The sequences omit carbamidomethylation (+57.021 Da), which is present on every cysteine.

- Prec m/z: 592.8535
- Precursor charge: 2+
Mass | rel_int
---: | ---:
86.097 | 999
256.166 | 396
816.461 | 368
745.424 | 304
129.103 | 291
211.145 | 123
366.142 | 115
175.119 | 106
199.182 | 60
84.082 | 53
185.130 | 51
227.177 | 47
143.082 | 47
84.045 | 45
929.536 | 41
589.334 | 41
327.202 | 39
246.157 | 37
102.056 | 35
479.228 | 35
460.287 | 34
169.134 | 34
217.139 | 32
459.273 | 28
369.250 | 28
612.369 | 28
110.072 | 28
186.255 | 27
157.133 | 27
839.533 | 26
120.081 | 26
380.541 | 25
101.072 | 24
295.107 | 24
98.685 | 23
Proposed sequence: AALLAGVETLAR, 99%
PTMs: none
Theoretical neutral mass: 1183.6925 Da
Mass error: -0.0 ppm
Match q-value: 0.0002
From protein: Heat shock protein 60 (SMACR_02337, A0A8S8ZTK5)
Protein's organism: Sordaria macrospora
Neutral mass: 1183.692 Da
Assignments: {"imm(E-H2O)": 84.045, "imm(L/I)": 86.097, "imm(E)": 102.056, "b2": 143.082, "AL-CO internal": 157.133, "y1": 175.119, "AL internal": 185.130, "LL-CO internal": 199.182, "LL internal": 227.177, "y2": 246.157, "b3": 256.166, "b4": 369.250, "y4": 460.287, "y5": 589.334, "y7": 745.424, "y8": 816.461, "y9": 929.536}

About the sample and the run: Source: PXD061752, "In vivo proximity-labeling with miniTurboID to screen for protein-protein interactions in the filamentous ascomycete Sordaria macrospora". Derived from Sordaria macrospora. Mycelium grown 3 days in BMM, biotin pulse; lysis, Strep-Tactin affinity capture of biotinylated proteins, SDS-PAGE, in-gel trypsin digestion, C18 StageTips; nanoLC C18 on Q Exactive HF, data-dependent top10 HCD; MaxQuant LFQ. Sample conditions: material: mycelium, biotin affinity-enriched proteins; medium: Biomalt maize medium. The sample was digested using trypsin. Instrument = Q Exactive HF. Where isotope peaks gave a fragment's charge, it was converted to its singly charged m/z.